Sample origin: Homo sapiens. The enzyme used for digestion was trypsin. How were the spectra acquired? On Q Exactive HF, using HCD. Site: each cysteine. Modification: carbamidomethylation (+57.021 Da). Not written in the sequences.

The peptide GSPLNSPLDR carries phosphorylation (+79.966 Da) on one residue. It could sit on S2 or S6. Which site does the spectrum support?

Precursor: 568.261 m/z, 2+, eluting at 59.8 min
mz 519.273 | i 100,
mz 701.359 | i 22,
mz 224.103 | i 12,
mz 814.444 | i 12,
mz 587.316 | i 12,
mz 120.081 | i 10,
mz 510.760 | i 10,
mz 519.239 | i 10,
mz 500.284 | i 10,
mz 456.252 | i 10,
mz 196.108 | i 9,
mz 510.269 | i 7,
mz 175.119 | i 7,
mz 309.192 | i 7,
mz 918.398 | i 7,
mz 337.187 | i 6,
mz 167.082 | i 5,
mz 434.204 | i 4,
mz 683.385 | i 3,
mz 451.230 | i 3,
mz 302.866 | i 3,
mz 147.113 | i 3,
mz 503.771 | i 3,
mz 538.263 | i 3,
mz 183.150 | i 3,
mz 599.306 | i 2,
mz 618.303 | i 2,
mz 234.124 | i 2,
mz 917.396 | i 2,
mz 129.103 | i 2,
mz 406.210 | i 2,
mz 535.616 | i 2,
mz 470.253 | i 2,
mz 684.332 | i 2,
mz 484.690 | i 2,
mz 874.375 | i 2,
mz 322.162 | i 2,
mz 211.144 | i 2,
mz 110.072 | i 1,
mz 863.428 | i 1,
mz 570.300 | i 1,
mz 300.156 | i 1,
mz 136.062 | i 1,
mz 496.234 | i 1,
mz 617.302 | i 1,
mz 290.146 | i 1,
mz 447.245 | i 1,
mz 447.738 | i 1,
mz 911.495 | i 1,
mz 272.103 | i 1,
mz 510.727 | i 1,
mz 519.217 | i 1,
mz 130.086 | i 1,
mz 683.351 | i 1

The modification resides on S2; written in full, GS(ph)PLNSPLDR. Agreement with y5 at 587.316, y6 at 701.359 and y7 at 814.444 is found for S2 but not for S6.

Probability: 99%
Fragment matches:
175.119 y1
183.150 int PL-CO
211.144 int PL
224.103 b3-H3PO4
290.146 y2
337.187 b4-H3PO4
447.245 y8-H2O^2
447.738 y8-NH3^2
451.230 b5-H3PO4
456.252 y8^2
500.284 y4
519.273 precursor-H3PO4^2
538.263 b6-H3PO4
587.316 y5
683.351 y6-H2O
684.332 y6-NH3
701.359 y6
814.444 y7
863.428 b9-H3PO4
911.495 y8